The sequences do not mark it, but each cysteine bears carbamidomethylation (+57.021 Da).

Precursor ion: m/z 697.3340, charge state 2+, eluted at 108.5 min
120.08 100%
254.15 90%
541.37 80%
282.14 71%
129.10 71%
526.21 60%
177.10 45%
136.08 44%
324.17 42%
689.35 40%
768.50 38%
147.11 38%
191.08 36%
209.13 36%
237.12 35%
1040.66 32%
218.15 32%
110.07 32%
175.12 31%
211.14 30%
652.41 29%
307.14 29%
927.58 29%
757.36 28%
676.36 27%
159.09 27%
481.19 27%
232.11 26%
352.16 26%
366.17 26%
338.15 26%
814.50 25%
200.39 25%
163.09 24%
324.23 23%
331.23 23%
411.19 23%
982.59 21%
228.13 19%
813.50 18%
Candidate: (carb)-FFAEVHALECK (confidence 45%)
Precursor neutral mass: 1392.653 Da
Assignments: immonium H (110.07); immonium F (120.08); y_1-H2O (129.10); y_1 (147.11); a_1 (163.09); b_1 (191.08); y_2 (307.14); b_2 (338.15); y_6 (757.36)

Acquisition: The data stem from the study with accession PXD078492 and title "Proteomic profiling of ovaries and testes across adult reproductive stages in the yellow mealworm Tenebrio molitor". This sample is of Tenebrio molitor origin. Sample conditions: material: ovary; time: 1 days post-eclosion. Protease used: trypsin. Acquired on Q Exactive HF with HCD.